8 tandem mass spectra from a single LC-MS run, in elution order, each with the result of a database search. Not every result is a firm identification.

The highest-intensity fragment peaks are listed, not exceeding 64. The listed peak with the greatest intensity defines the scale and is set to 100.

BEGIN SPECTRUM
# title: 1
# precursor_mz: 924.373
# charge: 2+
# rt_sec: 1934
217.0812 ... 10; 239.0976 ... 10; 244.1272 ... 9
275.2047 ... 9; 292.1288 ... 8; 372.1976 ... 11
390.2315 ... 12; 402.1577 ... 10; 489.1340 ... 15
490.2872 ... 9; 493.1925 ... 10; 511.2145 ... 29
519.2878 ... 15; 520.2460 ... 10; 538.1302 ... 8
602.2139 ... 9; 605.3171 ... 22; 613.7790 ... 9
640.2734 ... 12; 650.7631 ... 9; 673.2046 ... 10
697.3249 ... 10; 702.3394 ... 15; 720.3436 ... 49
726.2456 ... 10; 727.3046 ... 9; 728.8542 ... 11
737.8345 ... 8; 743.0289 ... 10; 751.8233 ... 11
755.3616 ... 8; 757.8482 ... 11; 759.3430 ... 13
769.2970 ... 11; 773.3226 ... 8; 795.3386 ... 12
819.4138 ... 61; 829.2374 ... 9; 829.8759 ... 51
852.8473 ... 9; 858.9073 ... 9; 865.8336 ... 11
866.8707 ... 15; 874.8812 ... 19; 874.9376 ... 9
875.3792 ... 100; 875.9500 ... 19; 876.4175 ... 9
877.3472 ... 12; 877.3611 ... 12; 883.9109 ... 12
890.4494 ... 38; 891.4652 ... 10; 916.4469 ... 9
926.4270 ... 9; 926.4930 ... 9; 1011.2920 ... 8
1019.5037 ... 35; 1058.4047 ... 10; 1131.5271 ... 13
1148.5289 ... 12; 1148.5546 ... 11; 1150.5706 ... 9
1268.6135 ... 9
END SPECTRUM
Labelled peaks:
m/z 244.1272: internal DK
m/z 275.2047: y2
m/z 390.2315: y3
m/z 489.1340: b5-H3PO4
m/z 602.2139: b6-H3PO4
m/z 605.3171: y6
m/z 702.3394: y7-H2O
m/z 720.3436: y7
m/z 819.4138: y8
m/z 829.2374: b7
m/z 875.3792: precursor-H3PO4++
m/z 890.4494: y9
m/z 1011.2920: b9-H2O
m/z 1019.5037: y10
m/z 1148.5289: y11
Sequence: S(+79.97)GC(+57.02)SDLEEAVDSGADKK
Match confidence: 60%
Close rivals: SGC(+57.02)S(+79.97)DLEEAVDSGADKK [40%]
These differ only in where the modification sits.
Source protein: Golgi-specific brefeldin A-resistance guanine nucleotide exchange factor 1 (GBF1, Q92538)

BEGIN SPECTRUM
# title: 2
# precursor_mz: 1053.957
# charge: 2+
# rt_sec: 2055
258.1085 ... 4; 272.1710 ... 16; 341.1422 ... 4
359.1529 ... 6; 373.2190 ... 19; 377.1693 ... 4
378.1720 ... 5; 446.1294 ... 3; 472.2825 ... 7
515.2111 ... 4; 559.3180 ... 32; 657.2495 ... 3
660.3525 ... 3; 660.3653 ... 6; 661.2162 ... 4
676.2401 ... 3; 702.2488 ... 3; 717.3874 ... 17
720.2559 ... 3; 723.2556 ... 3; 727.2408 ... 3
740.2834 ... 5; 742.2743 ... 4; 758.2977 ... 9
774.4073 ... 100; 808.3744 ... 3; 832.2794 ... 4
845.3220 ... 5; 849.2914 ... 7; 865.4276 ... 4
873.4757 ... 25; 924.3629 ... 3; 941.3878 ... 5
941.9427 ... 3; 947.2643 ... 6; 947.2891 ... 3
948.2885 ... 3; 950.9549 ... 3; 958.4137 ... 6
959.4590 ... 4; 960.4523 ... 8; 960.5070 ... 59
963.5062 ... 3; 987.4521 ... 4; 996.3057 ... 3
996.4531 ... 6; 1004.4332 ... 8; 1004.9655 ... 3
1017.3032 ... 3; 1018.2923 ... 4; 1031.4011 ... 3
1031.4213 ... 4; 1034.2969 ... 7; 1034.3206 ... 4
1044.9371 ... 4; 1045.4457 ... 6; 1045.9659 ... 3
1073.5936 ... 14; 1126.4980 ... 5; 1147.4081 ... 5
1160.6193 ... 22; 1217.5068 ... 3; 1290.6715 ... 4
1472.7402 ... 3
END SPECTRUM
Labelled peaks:
m/z 258.1085: b3-H2O
m/z 272.1710: y2
m/z 359.1529: b4-H2O
m/z 373.2190: y3
m/z 377.1693: b4
m/z 472.2825: y4
m/z 559.3180: y5
m/z 660.3653: y6
m/z 717.3874: y7
m/z 720.2559: b7-H3PO4
m/z 774.4073: y8
m/z 873.4757: y9
m/z 960.5070: y10
m/z 1004.9655: precursor-H3PO4++
m/z 1034.3206: b9
m/z 1044.9371: precursor-H2O++
m/z 1045.4457: precursor-NH3++
m/z 1073.5936: y11
m/z 1160.6193: y12
m/z 1472.7402: y15-H3PO4
Sequence: TSSTC(+57.02)S(+79.97)NESLSVGGTSVTPR
Match confidence: 90%
Close rivals: none found
Modifications: carbamidomethylation on C5 and phosphorylation on S6
Intensity explained: 65%
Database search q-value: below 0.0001
Source protein: TBC1 domain family member 4 (TBC1D4, O60343)
Order not fixed by the main ion series: T1-T4, C5-E8, P19-R20

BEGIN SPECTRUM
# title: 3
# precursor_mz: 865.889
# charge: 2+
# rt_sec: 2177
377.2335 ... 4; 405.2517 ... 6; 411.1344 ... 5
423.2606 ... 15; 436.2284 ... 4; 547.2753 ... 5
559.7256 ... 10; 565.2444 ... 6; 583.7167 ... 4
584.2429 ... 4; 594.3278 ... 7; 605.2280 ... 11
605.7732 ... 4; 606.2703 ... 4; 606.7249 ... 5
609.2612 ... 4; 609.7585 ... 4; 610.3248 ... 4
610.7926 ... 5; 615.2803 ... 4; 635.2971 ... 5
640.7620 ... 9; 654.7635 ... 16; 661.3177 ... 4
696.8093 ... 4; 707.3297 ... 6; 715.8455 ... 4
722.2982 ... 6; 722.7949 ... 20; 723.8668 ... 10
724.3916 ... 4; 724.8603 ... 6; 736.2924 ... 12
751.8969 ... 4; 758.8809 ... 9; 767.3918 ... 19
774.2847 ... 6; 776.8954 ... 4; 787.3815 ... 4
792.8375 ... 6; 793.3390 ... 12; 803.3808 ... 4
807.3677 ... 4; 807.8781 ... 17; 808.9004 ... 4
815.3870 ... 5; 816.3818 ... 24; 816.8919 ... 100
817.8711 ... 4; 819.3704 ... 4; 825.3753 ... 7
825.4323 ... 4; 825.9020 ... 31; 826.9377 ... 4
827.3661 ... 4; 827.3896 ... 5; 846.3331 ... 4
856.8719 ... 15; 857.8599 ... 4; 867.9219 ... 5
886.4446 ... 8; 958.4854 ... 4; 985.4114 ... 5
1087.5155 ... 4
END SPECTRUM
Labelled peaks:
m/z 405.2517: y3-H2O
m/z 411.1344: b3
m/z 423.2606: y3
m/z 547.2753: b5-H3PO4
m/z 605.2280: b10++
m/z 605.7732: b11-H3PO4++
m/z 606.2703: b11-H3PO4++ M+1
m/z 654.7635: b11++
m/z 736.2924: b12++
m/z 774.2847: b6
m/z 792.8375: b13++
m/z 816.8919: precursor-H3PO4++
m/z 856.8719: precursor-H2O++
m/z 886.4446: y7
Sequence: SRS(+79.97)PHEAGFC(+57.02)VYLK
Match confidence: 70%
Close rivals: S(+79.97)RSPHEAGFC(+57.02)VYLK [25%]
These differ only in where the modification sits.
Source protein: RNA-binding protein 12 (RBM12, Q9NTZ6)

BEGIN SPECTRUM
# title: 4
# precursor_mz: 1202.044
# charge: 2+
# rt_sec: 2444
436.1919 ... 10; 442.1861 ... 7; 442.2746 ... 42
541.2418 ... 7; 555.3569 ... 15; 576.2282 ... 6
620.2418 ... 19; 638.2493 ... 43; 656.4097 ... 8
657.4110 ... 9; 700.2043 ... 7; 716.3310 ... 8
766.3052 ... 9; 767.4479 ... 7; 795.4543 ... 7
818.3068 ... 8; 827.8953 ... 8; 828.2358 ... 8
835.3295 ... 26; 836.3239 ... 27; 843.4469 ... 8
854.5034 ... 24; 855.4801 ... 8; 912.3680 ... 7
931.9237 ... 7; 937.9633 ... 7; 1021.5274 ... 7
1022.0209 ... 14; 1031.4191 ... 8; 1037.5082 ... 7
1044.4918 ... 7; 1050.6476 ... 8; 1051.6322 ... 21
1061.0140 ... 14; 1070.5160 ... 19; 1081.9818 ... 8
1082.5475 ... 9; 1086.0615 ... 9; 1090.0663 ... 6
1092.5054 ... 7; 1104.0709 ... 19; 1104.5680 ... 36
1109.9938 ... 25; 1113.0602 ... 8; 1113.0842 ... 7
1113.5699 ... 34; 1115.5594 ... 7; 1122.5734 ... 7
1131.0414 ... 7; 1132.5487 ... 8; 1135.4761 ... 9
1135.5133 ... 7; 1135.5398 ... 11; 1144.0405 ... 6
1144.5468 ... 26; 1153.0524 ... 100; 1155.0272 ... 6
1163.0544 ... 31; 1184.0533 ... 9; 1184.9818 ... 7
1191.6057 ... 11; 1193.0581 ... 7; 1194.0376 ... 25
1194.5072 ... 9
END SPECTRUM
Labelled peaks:
m/z 436.1919: b5
m/z 442.2746: y4
m/z 555.3569: y5
m/z 620.2418: b7-H2O
m/z 638.2493: b7
m/z 656.4097: y6
m/z 766.3052: b9
m/z 835.3295: b10-H3PO4
m/z 854.5034: y8
m/z 931.9237: y17-H2O++
m/z 1061.0140: y21-H3PO4++
m/z 1109.9938: y21++
m/z 1153.0524: precursor-H3PO4++
Sequence: SPGGHSDGAS(+79.97)PRS(+79.97)PVPTTLPGLR
Match confidence: 85%
Close rivals: none found
Modifications: phosphorylation on S10 and phosphorylation on S13
Intensity explained: 37%
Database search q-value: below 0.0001
Source protein: Tensin-2 (TNS2, Q63HR2)
Order not fixed by the main ion series: S1-P2, G3-H5, S6-D7, G8-A9, S10-V15, P16-T17, P20-R23

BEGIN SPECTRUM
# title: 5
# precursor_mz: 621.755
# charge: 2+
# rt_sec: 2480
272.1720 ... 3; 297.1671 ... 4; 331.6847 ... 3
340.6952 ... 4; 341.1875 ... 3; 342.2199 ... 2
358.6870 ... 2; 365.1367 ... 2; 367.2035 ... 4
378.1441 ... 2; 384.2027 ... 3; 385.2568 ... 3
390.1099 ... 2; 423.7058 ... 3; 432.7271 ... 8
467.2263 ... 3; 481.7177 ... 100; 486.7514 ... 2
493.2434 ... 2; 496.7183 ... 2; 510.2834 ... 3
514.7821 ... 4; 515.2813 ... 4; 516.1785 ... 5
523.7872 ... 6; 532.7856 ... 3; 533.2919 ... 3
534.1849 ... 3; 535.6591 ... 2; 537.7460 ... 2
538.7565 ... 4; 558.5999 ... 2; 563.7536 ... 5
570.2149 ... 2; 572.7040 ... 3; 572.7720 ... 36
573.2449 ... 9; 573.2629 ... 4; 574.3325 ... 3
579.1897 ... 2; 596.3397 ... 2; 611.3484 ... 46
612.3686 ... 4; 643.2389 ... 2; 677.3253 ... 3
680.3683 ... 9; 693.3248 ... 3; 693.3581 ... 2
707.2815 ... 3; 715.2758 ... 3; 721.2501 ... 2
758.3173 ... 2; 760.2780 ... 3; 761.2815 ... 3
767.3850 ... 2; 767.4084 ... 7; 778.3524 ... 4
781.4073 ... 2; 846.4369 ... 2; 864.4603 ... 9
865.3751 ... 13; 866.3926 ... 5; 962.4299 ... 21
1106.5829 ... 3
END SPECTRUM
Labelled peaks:
m/z 272.1720: y2
m/z 340.6952: y6-H3PO4++
m/z 367.2035: b4-H3PO4
m/z 378.1441: b3
m/z 384.2027: y7-H3PO4++
m/z 385.2568: y3
m/z 432.7271: y8-H3PO4++
m/z 481.7177: y8++
m/z 572.7720: precursor-H3PO4++
m/z 611.3484: y5
m/z 680.3683: y6-H3PO4
m/z 760.2780: b7-H3PO4
m/z 767.4084: y7-H3PO4
m/z 778.3524: y6
m/z 864.4603: y8-H3PO4
m/z 865.3751: y7
m/z 962.4299: y8
Sequence: S(+79.97)LPSS(+79.97)PELPR
Match confidence: 99%
Close rivals: none found
Modifications: phosphorylation on S1 and phosphorylation on S5
Intensity explained: 65%
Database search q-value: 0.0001
Source protein: Dual specificity testis-specific protein kinase 1 (TESK1, Q15569)
Order not fixed by the main ion series: S1-L2, P6-E7, P9-R10

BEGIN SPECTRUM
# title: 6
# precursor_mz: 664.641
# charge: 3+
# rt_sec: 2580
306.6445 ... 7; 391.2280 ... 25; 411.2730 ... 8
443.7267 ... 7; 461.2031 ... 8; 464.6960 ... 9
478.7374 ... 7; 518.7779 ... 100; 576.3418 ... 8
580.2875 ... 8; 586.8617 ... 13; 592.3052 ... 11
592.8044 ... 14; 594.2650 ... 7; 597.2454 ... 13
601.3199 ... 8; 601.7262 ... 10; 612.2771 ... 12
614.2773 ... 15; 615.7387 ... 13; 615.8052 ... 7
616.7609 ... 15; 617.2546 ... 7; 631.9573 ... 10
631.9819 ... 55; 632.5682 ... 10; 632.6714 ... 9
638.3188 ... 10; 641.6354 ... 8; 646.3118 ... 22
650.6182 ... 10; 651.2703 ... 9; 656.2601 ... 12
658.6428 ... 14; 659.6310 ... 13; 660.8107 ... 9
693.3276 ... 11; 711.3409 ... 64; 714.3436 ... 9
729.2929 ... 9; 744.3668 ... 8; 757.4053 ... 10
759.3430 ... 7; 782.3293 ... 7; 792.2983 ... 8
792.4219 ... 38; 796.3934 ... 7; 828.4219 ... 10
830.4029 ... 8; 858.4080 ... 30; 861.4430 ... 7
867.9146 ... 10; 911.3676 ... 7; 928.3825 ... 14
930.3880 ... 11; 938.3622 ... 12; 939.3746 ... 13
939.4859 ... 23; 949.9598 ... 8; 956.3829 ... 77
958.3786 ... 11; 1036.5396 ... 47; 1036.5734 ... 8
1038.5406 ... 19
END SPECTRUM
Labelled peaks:
m/z 306.6445: b5-H3PO4++
m/z 391.2280: y3
m/z 461.2031: internal PFES
m/z 518.7779: y9++
m/z 576.3418: y5
m/z 592.3052: y10++
m/z 592.8044: y10++ M+1
m/z 612.2771: b5-H3PO4
m/z 631.9819: precursor-H3PO4+++
m/z 646.3118: internal PFESGK
m/z 656.2601: b10-H2O++
m/z 658.6428: precursor-H2O+++
m/z 711.3409: b6-H3PO4
m/z 792.2983: b6-NH3
m/z 792.4219: y7
m/z 858.4080: b7-H3PO4
m/z 928.3825: a7
m/z 938.3622: b7-H2O
m/z 939.4859: y8
m/z 956.3829: b7
m/z 1036.5396: y9
Sequence: EERQS(+79.97)VFPFESGKPFK
Match confidence: 90%
Close rivals: none found
Modifications: phosphorylation on S5
Intensity explained: 59%
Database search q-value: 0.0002
Source protein: Galectin-3 (LGALS3, P17931)
Order not fixed by the main ion series: E1-V6, E10-S11, G12-K13, P14-K16

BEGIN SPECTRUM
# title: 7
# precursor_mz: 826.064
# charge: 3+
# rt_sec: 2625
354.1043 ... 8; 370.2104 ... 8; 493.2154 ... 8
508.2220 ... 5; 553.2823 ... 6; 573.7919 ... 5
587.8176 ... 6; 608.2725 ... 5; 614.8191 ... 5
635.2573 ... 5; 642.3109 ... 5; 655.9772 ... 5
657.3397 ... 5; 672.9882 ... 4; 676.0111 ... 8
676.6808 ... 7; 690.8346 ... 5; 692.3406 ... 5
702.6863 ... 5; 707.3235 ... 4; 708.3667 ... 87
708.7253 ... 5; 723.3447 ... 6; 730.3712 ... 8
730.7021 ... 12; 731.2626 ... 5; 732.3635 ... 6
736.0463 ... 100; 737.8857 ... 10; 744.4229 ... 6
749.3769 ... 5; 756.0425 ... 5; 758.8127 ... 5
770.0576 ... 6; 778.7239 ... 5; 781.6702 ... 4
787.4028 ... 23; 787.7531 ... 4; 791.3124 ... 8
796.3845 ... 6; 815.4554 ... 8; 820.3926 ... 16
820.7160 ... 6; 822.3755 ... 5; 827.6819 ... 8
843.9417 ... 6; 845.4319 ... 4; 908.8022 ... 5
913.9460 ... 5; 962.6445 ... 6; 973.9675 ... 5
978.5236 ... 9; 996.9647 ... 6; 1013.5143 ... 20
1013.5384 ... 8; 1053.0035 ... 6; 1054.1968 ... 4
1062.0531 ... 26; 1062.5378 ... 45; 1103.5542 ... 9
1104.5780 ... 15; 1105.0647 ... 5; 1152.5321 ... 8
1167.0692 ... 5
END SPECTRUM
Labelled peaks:
m/z 354.1043: b3
m/z 493.2154: b9-H2O++
m/z 553.2823: internal PNQGR
m/z 587.8176: y10++
m/z 608.2725: b11++
m/z 692.3406: b7-H3PO4
m/z 708.3667: y19+++
m/z 744.4229: y6
m/z 815.4554: y7
m/z 820.3926: precursor-NH3+++
m/z 822.3755: b15-H2O++
m/z 843.9417: y15++
m/z 978.5236: y8
m/z 1013.5143: y18++
m/z 1062.0531: y19++
m/z 1103.5542: y20-H3PO4++
m/z 1152.5321: y20++
Sequence: ATT(+79.97)PPNQGRPDSPVYANLQELK
Match confidence: 75%
Close rivals: AT(+79.97)TPPNQGRPDSPVYANLQELK [10%]
These differ only in where the modification sits.
Source protein: Rho GTPase-activating protein 12 (ARHGAP12, Q8IWW6)

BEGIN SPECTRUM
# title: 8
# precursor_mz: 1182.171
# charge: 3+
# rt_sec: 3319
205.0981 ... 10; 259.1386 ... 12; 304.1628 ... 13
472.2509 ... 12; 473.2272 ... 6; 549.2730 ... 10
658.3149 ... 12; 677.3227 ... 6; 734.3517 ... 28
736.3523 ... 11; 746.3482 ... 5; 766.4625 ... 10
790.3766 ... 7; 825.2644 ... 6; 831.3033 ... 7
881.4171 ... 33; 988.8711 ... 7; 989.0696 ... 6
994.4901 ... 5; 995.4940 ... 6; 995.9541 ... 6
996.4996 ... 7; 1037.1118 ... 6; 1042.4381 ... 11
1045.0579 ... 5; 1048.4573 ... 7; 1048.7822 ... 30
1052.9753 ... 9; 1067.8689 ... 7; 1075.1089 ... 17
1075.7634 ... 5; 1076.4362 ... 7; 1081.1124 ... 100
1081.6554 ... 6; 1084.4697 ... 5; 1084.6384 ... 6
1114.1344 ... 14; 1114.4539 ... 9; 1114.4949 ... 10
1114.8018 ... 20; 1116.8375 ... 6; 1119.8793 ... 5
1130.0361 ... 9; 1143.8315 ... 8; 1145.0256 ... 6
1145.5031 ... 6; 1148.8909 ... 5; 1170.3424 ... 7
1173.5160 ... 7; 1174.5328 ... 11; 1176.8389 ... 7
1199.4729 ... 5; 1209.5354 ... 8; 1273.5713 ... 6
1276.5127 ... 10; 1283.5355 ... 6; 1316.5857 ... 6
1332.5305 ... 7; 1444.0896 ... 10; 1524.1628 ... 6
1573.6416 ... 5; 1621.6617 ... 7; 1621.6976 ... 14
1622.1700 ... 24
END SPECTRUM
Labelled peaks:
m/z 205.0981: b2
m/z 304.1628: b3
m/z 472.2509: b5
m/z 549.2730: y4
m/z 658.3149: b7
m/z 677.3227: y5
m/z 734.3517: y6
m/z 881.4171: y7
m/z 994.4901: y8
m/z 995.4940: y8 M+1
m/z 996.4996: y8 M+2
m/z 1081.1124: y29+++
m/z 1114.1344: y30+++
m/z 1145.0256: y19++
m/z 1173.5160: y20++
m/z 1199.4729: b12
m/z 1273.5713: y22++
m/z 1283.5355: b25-H3PO4++
m/z 1332.5305: b25++
m/z 1444.0896: y25++
m/z 1621.6617: b17-H3PO4
m/z 1621.6976: y30-H3PO4++
Sequence: GFVPAGESSS(+79.97)EAGGENYKDADEC(+57.02)LLFGQEIC(+57.02)K
Match confidence: 35%
Close rivals: GFVPAGESS(+79.97)SEAGGENYKDADEC(+57.02)LLFGQEIC(+57.02)K [30%]; GFVPAGES(+79.97)SSEAGGENYKDADEC(+57.02)LLFGQEIC(+57.02)K [20%]
These differ only in where the modification sits.
Source protein: Latent-transforming growth factor beta-binding protein 1 (LTBP1, Q14766)

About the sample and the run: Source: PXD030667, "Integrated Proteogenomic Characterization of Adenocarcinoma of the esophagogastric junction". The sample originates from Homo sapiens. Proteolysis: trypsin. The instrument used was autoflex.